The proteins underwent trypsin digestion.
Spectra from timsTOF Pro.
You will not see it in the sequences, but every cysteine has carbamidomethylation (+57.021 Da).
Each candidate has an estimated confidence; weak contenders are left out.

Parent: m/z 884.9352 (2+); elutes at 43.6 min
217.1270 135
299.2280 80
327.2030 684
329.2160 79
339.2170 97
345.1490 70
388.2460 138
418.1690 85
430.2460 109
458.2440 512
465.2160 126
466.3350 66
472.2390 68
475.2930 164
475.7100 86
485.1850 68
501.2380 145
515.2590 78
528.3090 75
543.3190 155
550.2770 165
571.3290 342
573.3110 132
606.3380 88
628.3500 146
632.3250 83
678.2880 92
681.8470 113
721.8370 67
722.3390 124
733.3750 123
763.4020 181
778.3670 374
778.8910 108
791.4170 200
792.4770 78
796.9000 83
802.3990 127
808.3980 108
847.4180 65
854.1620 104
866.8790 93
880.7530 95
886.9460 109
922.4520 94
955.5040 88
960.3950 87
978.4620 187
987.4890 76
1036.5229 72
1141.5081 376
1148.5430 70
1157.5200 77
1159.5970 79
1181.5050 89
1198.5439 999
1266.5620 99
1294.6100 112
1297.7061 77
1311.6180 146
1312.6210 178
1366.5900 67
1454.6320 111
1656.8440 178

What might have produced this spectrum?
  NVLMLGYMNEESLQK, confident

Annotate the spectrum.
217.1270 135 n/a
299.2280 80 n/a
327.2030 684 b3
329.2160 79 n/a
339.2170 97 n/a
345.1490 70 n/a
388.2460 138 n/a
418.1690 85 n/a
430.2460 109 a4
458.2440 512 b4
465.2160 126 int MLGY
466.3350 66 n/a
472.2390 68 n/a
475.2930 164 y4
475.7100 86 n/a
485.1850 68 n/a
501.2380 145 n/a
515.2590 78 n/a
528.3090 75 n/a
543.3190 155 n/a
550.2770 165 n/a
571.3290 342 b5
573.3110 132 n/a
606.3380 88 n/a
628.3500 146 b6
632.3250 83 n/a
678.2880 92 n/a
681.8470 113 n/a
721.8370 67 y12^2+
722.3390 124 n/a
733.3750 123 y6
763.4020 181 n/a
778.3670 374 n/a
778.8910 108 n/a
791.4170 200 b7
792.4770 78 n/a
796.9000 83 n/a
802.3990 127 n/a
808.3980 108 n/a
847.4180 65 y7
854.1620 104 n/a
866.8790 93 n/a
880.7530 95 n/a
886.9460 109 n/a
922.4520 94 b8
955.5040 88 n/a
960.3950 87 n/a
978.4620 187 y8
987.4890 76 n/a
1036.5229 72 n/a
1141.5081 376 n/a
1148.5430 70 n/a
1157.5200 77 n/a
1159.5970 79 n/a
1181.5050 89 n/a
1198.5439 999 y10
1266.5620 99 n/a
1294.6100 112 y11-NH3
1297.7061 77 n/a
1311.6180 146 y11
1312.6210 178 y11 isotope
1366.5900 67 n/a
1454.6320 111 n/a
1656.8440 178 n/a

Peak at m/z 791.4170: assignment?
m/z 791.4170 is labelled b7, which refers to the first 7 residues (NVLMLGY), charge 1+.

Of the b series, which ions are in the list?
b3, b4, b5, b6, b7 and b8.

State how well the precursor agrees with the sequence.
Error in ppm: +1.3 (calculated m/z 884.9340).